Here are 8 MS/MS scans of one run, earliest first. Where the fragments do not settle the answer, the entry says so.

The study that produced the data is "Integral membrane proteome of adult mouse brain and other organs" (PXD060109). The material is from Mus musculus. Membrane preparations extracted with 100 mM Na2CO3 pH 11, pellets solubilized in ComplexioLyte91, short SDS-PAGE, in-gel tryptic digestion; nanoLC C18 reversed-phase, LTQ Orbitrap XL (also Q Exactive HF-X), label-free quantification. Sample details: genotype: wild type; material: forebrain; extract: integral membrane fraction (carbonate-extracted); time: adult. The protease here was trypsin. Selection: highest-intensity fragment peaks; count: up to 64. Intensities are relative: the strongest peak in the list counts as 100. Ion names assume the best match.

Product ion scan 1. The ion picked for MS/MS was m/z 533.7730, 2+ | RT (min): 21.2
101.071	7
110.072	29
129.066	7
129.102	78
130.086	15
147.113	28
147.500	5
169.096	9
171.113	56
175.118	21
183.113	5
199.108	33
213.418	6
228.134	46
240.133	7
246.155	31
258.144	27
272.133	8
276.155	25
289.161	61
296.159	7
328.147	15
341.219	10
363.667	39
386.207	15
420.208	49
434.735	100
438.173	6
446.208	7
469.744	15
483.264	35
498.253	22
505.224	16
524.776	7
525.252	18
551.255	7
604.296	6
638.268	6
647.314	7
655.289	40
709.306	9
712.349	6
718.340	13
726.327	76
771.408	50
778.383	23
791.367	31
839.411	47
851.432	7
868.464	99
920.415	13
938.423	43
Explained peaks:
175.118  y(1)
289.161  y(2)
655.289  y(5)
328.147  y(5)²⁺
726.327  y(6)
363.667  y(6)²⁺
839.411  y(7)
420.208  y(7)²⁺
469.744  y(8)²⁺
498.253  y(9)²⁺
129.066  b(2)
228.134  b(3)
341.219  b(4)
778.383  b(8)
272.133  y(2)-NH3
638.268  y(5)-NH3
709.306  y(6)-NH3
101.071  a(2)
438.173  AGH[+57.0215]D internal
110.072  immonium H
Candidates:
* AGVLAGH[+57.0215]DNR: 55%
* AGVLAGHD[+57.0215]NR: 20%
* another sequence or form: 25%
Positional isomers that this scan does not fully resolve.

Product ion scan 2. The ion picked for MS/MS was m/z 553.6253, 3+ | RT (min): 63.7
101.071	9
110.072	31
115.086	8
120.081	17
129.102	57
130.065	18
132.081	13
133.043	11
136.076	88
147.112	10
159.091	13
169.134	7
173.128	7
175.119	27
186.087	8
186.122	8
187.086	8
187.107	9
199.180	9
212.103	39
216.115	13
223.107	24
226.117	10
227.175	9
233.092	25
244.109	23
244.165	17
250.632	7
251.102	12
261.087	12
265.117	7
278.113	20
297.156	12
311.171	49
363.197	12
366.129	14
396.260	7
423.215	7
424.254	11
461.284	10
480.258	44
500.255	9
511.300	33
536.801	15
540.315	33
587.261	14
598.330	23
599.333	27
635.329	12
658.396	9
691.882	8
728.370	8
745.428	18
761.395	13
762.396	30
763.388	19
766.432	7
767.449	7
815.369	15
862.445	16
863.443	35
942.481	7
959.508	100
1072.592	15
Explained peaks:
175.119  y(1)
244.165  y(4)²⁺
658.396  y(6)
745.428  y(7)
959.508  y(9)
480.258  y(9)²⁺
1072.592  y(10)
536.801  y(10)²⁺
186.122  b(2)
587.261  b(5)
815.369  b(7)
942.481  y(9)-NH3
728.370  y(13)-H2O²⁺
110.072  immonium H
Candidates:
* GKHC[+47.9847]ILDVSGNAIKR: 80%
* another sequence or form: 20%

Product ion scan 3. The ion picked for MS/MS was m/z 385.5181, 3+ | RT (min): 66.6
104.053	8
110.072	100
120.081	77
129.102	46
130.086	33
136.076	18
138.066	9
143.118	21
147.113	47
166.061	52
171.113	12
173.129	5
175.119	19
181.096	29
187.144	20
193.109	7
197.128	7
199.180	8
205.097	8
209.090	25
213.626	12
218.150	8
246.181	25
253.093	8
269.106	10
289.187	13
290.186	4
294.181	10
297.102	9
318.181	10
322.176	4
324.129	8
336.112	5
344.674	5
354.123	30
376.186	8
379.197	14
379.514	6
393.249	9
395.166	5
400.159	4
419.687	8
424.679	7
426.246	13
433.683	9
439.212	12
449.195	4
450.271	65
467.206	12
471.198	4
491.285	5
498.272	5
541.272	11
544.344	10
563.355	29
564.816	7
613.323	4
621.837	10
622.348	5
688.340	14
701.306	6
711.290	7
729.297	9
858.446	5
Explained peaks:
147.113  y(1)
218.150  y(2)
289.187  y(3)
426.246  y(4)
213.626  y(4)²⁺
541.272  y(5)
688.340  y(6)
344.674  y(6)²⁺
858.446  y(8)
166.061  b(1)
297.102  b(2)
354.123  b(3)
467.206  b(4)
729.297  b(6)
433.683  b(7)²⁺
129.102  y(1)-H2O
130.086  y(1)-NH3
336.112  b(3)-H2O
449.195  b(4)-H2O
711.290  b(6)-H2O
424.679  b(7)-H2O²⁺
138.066  a(1)
269.106  a(2)
439.212  a(4)
701.306  a(6)
379.514  p-H2O³⁺
143.118  GL-CO internal
171.113  GL internal
253.093  DH internal
318.181  GLF internal
324.129  DHA internal
376.186  LFD internal
395.166  DHAA internal
400.159  FDH internal
471.198  FDHA internal
104.053  immonium M
110.072  immonium H
120.081  immonium F
Candidates:
* [+27.9949]-HMGLFDHAAK: 90%

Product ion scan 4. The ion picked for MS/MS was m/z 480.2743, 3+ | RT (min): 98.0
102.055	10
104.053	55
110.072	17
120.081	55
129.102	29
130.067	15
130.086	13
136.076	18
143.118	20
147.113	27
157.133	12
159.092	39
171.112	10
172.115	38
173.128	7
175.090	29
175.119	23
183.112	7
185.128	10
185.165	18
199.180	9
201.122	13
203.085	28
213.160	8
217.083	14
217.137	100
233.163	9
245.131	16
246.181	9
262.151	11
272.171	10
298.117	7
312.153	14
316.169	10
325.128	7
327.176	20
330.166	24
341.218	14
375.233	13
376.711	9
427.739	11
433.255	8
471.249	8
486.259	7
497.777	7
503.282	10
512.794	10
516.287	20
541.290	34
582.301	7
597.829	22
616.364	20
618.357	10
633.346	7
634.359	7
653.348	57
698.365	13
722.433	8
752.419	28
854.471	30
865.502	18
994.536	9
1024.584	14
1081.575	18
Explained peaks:
147.113  y(1)
854.471  y(8)
427.739  y(8)²⁺
1024.584  y(10)
512.794  y(10)²⁺
203.085  b(2)
316.169  b(3)
129.102  y(1)-H2O
130.086  y(1)-NH3
175.090  a(2)
341.218  ALVG internal
104.053  immonium M
110.072  immonium H
Candidates:
* MALVGLGVS[+27.9949]HSVLK: 20%
* MALVGLGVSHS[+27.9949]VLK: 20%
* another sequence or form: 60%
Positional isomers that this scan does not fully resolve.

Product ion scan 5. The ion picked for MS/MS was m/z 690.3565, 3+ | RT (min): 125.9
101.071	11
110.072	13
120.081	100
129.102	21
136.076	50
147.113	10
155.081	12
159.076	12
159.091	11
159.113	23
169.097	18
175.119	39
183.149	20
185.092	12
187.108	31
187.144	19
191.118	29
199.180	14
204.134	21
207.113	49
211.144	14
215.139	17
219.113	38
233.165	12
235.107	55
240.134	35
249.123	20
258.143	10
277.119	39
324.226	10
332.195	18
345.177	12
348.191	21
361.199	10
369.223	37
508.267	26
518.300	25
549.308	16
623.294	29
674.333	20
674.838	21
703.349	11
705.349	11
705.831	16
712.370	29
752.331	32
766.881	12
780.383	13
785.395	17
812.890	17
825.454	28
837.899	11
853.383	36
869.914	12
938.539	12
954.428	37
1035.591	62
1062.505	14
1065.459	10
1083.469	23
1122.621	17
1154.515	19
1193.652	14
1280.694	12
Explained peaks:
175.119  y(1)
1062.505  y(9)
705.831  y(12)²⁺
812.890  y(14)²⁺
219.113  b(2)
332.195  b(3)
191.118  a(2)
120.081  immonium F
Candidates:
* AFIITINSFGTELS[+27.9949]KEDR: 25%
* AFIITINSFGT[+27.9949]ELSKEDR: 10%
* another sequence or form: 65%
Positional isomers that this scan does not fully resolve.

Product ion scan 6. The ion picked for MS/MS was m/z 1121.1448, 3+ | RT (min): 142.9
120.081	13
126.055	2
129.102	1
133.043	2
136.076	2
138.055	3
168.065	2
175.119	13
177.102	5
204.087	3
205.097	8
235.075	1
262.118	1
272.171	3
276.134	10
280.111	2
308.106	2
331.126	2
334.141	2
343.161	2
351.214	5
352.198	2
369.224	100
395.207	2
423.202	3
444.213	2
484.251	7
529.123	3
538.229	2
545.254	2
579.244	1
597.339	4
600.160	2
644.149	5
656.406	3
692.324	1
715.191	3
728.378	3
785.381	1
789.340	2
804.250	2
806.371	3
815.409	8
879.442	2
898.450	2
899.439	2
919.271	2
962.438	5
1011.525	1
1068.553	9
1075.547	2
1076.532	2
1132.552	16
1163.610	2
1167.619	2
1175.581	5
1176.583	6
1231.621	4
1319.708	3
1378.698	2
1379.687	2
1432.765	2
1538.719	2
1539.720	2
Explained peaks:
175.119  y(1)
272.171  y(2)
369.224  y(3)
484.251  y(4)
597.339  y(5)
728.378  y(6)
815.409  y(7)
962.438  y(8)
1132.552  y(10)
1231.621  y(11)
1378.698  y(12)
1538.719  y(13)
205.097  b(2)
276.134  b(3)
423.202  b(4)
538.229  b(5)
804.250  b(7)
919.271  b(8)
351.214  y(3)-H2O
352.198  y(3)-NH3
898.450  y(8)-CH4SO
1011.525  y(9)-CH4SO
1068.553  y(10)-CH4SO
1167.619  y(11)-CH4SO
177.102  a(2)
395.207  a(4)
235.075  M[+15.9949]S internal
262.118  NF internal
280.111  C[+57.0215]F-CO internal
308.106  C[+57.0215]F internal
331.126  TDN internal
334.141  AFD internal
343.161  DNL internal
444.213  TDNL internal
529.123  FDC[+47.9847]D internal
120.081  immonium F
133.043  immonium C(cam)
1539.720  y(13)+i
Candidates:
* GFAFDC[+47.9847]DDVNFTTDNLC[+57.0215]FVGLM[+15.9949]SMIDPPR: 85%
* another sequence or form: 15%

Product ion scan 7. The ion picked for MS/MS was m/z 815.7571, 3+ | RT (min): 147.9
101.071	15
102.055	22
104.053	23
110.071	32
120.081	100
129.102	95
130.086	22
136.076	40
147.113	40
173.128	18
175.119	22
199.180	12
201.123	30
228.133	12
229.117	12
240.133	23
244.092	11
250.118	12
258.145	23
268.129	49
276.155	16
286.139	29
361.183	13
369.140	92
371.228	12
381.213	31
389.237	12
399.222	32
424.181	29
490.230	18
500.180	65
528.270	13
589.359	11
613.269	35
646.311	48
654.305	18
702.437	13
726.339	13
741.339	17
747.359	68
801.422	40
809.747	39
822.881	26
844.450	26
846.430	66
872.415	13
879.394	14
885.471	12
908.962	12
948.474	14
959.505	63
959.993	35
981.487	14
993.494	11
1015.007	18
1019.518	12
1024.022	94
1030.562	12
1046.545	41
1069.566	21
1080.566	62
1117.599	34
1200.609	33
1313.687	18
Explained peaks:
147.113  y(1)
276.155  y(2)
389.237  y(3)
589.359  y(5)
702.437  y(6)
1030.562  y(9)
844.450  y(14)²⁺
908.962  y(15)²⁺
959.505  y(16)²⁺
1024.022  y(17)²⁺
1080.566  y(18)²⁺
286.139  b(2)
399.222  b(3)
528.270  b(4)
822.881  b(13)²⁺
872.415  b(14)²⁺
129.102  y(1)-H2O
130.086  y(1)-NH3
1015.007  y(17)-H2O²⁺
268.129  b(2)-H2O
381.213  b(3)-H2O
741.339  b(6)-NH3
258.145  a(2)
371.228  a(3)
809.747  p-H2O³⁺
102.055  immonium E
Candidates:
* [+27.9949]-EKIETELRDIC[+57.0215]NDVLSLLEK: 85%
* another sequence or form: 15%

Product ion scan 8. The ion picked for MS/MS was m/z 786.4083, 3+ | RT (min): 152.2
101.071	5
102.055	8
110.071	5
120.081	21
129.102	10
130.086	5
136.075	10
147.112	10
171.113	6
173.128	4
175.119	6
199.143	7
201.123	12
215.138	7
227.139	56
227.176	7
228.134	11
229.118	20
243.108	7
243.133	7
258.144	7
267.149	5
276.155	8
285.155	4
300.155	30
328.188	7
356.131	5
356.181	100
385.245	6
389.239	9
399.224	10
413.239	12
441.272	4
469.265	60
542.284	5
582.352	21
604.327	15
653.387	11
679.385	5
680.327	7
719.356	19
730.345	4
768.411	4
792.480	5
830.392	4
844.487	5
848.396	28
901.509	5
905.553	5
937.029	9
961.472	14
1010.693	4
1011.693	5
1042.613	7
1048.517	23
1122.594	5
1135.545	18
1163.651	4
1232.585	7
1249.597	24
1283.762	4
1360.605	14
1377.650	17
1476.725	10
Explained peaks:
147.112  y(1)
276.155  y(2)
389.239  y(3)
604.327  y(5)
719.356  y(6)
848.396  y(7)
961.472  y(8)
1048.517  y(9)
1135.545  y(10)
1249.597  y(11)
1377.650  y(12)
1476.725  y(13)
227.139  b(2)
356.181  b(3)
469.265  b(4)
582.352  b(5)
653.387  b(6)
768.411  b(7)
129.102  y(1)-H2O
130.086  y(1)-NH3
258.144  y(2)-H2O
830.392  y(7)-H2O
1360.605  y(12)-NH3
680.327  y(12)-H2O²⁺
730.345  y(13)-NH3²⁺
199.143  a(2)
328.188  a(3)
441.272  a(4)
173.128  SL-CO internal
201.123  SL internal
215.138  EL-CO internal
227.176  LL internal
228.134  VQ internal
229.118  VE internal
243.108  QN internal
243.133  EL internal
300.155  LAD internal
399.224  ADIV internal
413.239  LLAD internal
101.071  immonium Q
102.055  immonium E
Candidates:
* [+27.9949]-VVELLADIVQNSSLEDSQIEK: 90%